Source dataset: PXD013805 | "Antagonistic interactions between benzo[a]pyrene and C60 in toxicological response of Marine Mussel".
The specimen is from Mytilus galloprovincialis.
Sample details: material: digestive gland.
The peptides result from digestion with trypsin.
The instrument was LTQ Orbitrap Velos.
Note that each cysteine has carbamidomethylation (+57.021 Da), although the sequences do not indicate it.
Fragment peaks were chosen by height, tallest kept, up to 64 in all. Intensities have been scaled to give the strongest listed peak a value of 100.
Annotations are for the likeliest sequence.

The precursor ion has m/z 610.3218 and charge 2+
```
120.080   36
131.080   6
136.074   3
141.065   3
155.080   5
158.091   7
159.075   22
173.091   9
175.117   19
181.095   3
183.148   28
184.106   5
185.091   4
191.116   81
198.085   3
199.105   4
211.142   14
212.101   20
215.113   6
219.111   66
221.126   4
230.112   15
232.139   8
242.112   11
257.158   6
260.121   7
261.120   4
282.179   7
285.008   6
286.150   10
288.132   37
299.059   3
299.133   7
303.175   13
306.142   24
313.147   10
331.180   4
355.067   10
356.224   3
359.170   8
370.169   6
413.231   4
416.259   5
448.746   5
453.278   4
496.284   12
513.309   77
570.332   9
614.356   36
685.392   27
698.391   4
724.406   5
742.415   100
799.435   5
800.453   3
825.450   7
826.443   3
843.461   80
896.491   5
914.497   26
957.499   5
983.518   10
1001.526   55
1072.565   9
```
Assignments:
  120.080 immonium F
  131.080 internal AS-CO
  141.065 internal AS-H2O
  155.080 internal AT-H2O
  158.091 y1-NH3
  159.075 internal AS
  173.091 internal AT
  175.117 y1
  181.095 internal TP-H2O
  183.148 internal PI-CO
  191.116 a2
  199.105 internal TP
  211.142 internal PI
  212.101 internal ASA-H2O
  215.113 y2-NH3
  219.111 b2
  230.112 internal ASA
  232.139 y2
  242.112 internal SAT-H2O
  260.121 internal SAT
  282.179 internal PIA
  286.150 y3-NH3
  288.132 b3-H2O
  303.175 y3
  306.142 b3
  359.170 b4-H2O
  413.231 y9-H2O²⁺
  416.259 y4
  448.746 y10-H2O²⁺
  496.284 y5-NH3
  513.309 y5
  614.356 y6
  685.392 y7
  724.406 y8-H2O
  742.415 y8
  825.450 y9-H2O
  843.461 y9
  896.491 y10-H2O
  914.497 y10
  983.518 y11-H2O
  1001.526 y11
  1072.565 y12
Matches: {"FASATGATPIAGR": "very strong, 99%"}
Mods: none; Chemical formula: C53H86N16O17; Calculated mass: 1218.6357 Da; Bond coverage: 12 of 12; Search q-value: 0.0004; Observed mass: 1218.629 Da; Residues whose order the peaks leave open: none